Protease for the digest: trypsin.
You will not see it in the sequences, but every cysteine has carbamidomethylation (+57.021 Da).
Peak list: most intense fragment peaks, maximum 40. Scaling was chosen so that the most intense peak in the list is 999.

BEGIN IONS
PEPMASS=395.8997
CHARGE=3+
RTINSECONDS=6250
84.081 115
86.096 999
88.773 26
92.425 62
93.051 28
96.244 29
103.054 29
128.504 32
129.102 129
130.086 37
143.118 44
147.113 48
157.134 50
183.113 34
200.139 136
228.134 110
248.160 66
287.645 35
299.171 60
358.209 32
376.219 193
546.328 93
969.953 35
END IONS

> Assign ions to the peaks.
[(86.096, "L/I immonium"), (376.219, "y4"), (200.139, "a2"), (129.102, "y1-H2O"), (84.081, "K-NH3 immonium"), (228.134, "b2"), (546.328, "y6"), (248.160, "y2"), (299.171, "b3"), (147.113, "y1"), (130.086, "y1-NH3"), (358.209, "y4-H2O")]

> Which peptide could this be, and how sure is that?
NLALDLGLGATK
Probability: 0.99

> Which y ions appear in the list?
y1, y2, y4 and y6.

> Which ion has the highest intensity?
m/z 86.096 represents L/I immonium, namely the immonium ion of leucine or isoleucine.